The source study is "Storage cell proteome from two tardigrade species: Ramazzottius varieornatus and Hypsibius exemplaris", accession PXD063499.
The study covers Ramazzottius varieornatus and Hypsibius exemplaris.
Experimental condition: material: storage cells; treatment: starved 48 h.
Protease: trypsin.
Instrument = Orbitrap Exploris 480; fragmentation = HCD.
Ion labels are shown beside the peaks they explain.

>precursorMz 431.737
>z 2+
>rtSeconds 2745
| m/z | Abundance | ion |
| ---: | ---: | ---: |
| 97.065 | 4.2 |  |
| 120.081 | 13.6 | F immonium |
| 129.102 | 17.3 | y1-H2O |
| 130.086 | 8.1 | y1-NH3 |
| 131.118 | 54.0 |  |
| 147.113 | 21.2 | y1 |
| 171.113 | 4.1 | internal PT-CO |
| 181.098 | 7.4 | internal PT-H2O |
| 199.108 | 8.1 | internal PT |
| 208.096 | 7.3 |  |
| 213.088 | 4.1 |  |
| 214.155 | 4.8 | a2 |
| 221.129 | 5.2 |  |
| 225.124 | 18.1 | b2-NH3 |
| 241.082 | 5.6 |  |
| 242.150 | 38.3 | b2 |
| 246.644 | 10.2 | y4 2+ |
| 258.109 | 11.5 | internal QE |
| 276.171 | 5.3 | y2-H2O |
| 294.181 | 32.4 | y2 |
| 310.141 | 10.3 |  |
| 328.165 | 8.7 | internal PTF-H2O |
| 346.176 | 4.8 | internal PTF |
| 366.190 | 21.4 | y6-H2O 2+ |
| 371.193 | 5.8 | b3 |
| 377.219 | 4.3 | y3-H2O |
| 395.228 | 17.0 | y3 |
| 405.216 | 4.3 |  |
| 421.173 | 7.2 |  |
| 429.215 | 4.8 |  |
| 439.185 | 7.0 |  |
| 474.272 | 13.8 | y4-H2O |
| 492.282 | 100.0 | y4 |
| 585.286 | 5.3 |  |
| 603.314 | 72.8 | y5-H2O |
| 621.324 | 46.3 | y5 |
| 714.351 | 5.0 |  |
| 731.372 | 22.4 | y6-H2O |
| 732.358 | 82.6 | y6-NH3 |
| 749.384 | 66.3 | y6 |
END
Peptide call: IQEPTFK
Chance of being right: 0.99
Formula: C40H63N9O12
Theoretical neutral mass: 861.4596 Da
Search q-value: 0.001
Measured neutral mass: 861.459 Da
Order not fixed by the main ion series: none